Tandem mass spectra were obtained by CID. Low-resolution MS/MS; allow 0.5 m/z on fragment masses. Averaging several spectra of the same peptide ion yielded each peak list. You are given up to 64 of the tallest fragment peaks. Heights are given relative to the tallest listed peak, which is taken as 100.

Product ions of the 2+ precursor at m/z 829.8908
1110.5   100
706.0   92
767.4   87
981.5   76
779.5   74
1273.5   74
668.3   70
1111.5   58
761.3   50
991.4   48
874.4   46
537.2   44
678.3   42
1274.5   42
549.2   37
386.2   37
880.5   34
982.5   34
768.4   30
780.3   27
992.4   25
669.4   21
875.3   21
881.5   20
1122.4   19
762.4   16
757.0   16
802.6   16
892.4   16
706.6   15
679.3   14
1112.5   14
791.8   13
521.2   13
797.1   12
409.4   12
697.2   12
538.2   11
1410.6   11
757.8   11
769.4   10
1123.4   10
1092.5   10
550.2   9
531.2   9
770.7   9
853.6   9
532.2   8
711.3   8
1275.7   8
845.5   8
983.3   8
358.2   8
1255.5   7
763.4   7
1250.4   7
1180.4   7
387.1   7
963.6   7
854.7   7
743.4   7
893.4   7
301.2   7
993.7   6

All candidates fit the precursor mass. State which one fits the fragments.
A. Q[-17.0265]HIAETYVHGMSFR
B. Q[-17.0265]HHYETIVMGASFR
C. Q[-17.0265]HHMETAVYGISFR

B

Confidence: 99%
Explained peaks: a3 = 358.2; b3 = 386.2; b3 iso1 = 387.1; y3 = 409.4; a4 = 521.2; b4-H2O = 531.2; y5 = 537.2; y5 iso1 = 538.2; b4 = 549.2; b4 iso1 = 550.2; y6 = 668.3; y6 iso1 = 669.4; b5 = 678.3; b5 iso1 = 679.3; y12++ = 706.0; b6-H2O = 761.3; b6-H2O iso1 = 762.4; y7 = 767.4; y7 iso1 = 768.4; b7-H2O = 874.4; b7-H2O iso1 = 875.3; y8 = 880.5; y8 iso1 = 881.5; b7 = 892.4; b7 iso1 = 893.4; y9 = 981.5; y9 iso1 = 982.5; b8 = 991.4; b8 iso1 = 992.4; y10-H2O = 1092.5; y10 = 1110.5; y10 iso1 = 1111.5; b9 = 1122.4; b9 iso1 = 1123.4; b11 = 1250.4; y11-H2O = 1255.5; y11 = 1273.5; y11 iso1 = 1274.5; y12 = 1410.6